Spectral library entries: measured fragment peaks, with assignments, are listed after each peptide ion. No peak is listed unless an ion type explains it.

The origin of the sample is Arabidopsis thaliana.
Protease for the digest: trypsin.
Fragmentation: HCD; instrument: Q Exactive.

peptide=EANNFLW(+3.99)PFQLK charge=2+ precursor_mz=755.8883
120.081 98 immonium F
129.102 67 y1-H2O
130.086 53 y1-NH3
147.113 146 y1
173.092 101 a2
183.077 126 b2-H2O
229.093 155 int. NN
245.129 50 int. PF
260.197 125 y2
297.120 147 b3-H2O
300.130 25 int. ANN
315.130 26 b3
370.244 55 y3-H2O
371.227 87 y3-NH3
373.187 215 int. PFQ
375.201 55 int. NFL
376.161 129 int. NNF
388.254 124 y3
411.163 170 b4-H2O
412.145 122 b4-NH3
429.173 46 b4
486.270 89 int. PFQL
535.324 60 y4
558.231 288 b5-H2O
576.240 75 b5
632.376 999 y5
672.298 25 b6-NH3
805.426 183 y6-NH3
822.451 389 y6
935.535 398 y7
1082.603 156 y8
1196.636 74 y9
Certainty: 0.90